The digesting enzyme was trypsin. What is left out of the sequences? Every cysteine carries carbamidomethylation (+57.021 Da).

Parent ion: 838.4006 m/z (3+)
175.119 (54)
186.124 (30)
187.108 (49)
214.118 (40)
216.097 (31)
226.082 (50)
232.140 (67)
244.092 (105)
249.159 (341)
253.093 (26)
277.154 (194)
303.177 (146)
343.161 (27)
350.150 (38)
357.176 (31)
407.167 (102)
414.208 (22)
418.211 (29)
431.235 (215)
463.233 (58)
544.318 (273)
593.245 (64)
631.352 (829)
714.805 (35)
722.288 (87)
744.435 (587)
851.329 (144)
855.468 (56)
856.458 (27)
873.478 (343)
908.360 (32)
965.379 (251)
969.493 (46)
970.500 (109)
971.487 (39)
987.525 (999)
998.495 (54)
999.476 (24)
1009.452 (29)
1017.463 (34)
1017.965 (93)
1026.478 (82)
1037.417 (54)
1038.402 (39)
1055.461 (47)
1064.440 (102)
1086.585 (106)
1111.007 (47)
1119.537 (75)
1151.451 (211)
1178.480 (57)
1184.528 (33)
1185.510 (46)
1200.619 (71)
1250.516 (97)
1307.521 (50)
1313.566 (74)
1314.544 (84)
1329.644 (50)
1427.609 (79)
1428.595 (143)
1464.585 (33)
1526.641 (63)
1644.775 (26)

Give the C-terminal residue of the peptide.
R (arginine).

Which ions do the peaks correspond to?
* 987.525 = y9
* 631.352 = y6
* 744.435 = y7
* 873.478 = y8
* 249.159 = a2
* 544.318 = y5
* 431.235 = y4
* 277.154 = b2
* 303.177 = y3
* 970.500 = y9-NH3
* 1086.585 = y10
* 244.092 = internal EN
* 407.167 = internal PGHD
* 722.288 = internal PGHDWE
* 1427.609 = b11
* 1313.566 = b10
* 1200.619 = y11
* 232.140 = y2
* 593.245 = internal PGHDW
* 463.233 = b3
* 855.468 = y8-H2O
* 175.119 = y1
* 226.082 = internal EN-H2O
* 1055.461 = b8
* 214.118 = internal NV
* 350.150 = internal YW
* 1017.463 = y18-NH3^2+
* 1184.528 = b9
* 357.176 = internal NEL
* 216.097 = internal EN-CO
* 186.124 = internal NV-CO
* 343.161 = internal ENV
* 856.458 = y8-NH3
* 1644.775 = y14
* 253.093 = internal HD
* 414.208 = y4-NH3

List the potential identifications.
{"LYWPGHDWEENVNELSLQAGR": "99%"}